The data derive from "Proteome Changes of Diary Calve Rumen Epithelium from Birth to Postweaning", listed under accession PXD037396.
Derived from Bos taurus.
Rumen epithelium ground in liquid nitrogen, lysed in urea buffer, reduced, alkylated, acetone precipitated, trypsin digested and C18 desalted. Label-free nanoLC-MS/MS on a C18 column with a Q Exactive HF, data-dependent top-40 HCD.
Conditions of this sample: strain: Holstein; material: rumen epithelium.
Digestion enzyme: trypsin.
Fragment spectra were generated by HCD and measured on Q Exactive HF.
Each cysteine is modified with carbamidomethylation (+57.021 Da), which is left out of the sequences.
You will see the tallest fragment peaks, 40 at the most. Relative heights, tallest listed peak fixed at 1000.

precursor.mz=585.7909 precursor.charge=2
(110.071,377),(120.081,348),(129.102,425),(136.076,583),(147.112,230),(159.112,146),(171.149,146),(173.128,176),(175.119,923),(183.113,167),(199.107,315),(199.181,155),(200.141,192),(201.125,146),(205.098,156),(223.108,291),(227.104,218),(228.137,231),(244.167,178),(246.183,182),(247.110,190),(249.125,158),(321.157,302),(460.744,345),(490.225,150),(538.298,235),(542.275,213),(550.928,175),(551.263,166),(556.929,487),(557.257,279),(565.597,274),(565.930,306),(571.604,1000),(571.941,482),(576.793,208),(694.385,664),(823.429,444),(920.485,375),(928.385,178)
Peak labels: {"imm(Y)": 136.076, "y1": 175.119, "a2": 223.108, "y8++": 460.744, "y4": 538.298, "precursor-H2O++": 576.793, "y6": 694.385, "y7": 823.429, "y8": 920.485}
Peptide call: YSPEGVLYSR 99%
Modified residues: none; Explained intensity: 33%; Order not shown by the fragments: Y1-S2, G5-V6, L7-S9